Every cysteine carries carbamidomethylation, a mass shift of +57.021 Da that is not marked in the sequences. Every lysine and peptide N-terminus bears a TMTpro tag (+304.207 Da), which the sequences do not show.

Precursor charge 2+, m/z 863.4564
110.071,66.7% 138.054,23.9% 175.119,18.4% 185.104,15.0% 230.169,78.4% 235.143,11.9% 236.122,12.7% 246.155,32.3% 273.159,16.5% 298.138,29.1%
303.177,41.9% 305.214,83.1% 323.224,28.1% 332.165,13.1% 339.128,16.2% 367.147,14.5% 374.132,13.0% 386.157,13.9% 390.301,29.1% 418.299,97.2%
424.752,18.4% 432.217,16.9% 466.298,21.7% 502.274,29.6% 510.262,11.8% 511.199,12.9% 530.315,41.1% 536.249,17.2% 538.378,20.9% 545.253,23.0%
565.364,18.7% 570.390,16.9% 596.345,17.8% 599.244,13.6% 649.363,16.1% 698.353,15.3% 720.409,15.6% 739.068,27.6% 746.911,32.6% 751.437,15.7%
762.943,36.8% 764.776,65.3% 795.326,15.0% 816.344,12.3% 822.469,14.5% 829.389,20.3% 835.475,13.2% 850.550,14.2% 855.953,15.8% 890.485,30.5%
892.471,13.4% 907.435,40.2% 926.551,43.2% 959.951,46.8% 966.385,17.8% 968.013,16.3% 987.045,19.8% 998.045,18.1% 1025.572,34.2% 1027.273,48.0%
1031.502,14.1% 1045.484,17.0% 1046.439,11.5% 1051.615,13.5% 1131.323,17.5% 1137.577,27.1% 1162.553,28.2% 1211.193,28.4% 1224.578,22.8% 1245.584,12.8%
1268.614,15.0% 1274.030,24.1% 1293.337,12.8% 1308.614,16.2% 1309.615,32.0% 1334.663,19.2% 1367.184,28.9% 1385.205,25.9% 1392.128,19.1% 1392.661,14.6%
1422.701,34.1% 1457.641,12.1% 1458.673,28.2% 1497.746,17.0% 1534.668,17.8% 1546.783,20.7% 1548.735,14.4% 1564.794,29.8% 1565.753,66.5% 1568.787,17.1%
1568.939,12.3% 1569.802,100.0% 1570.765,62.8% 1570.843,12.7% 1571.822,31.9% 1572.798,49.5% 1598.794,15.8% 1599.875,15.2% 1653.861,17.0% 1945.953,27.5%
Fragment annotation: y1 (175.119); y2 (246.155); y3 (303.177); intact tag (305.214); a1 (390.301); b1 (418.299); y4 (432.217); b2 (565.364); b8 (1051.615); y14 (1308.614)
Putative peptide: LFVGSGVSGGEEGAR (prob. 80%)
Observed mass: 1724.898 Da

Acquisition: Organism: Homo sapiens. Conditions of this sample: run type: fraction series; material: spinal cord tissue; extract: high-pH reversed-phase peptide fraction; fraction: 86. The peptides come from proteins digested with trypsin. Instrument: Orbitrap Astral; fragmentation: HCD.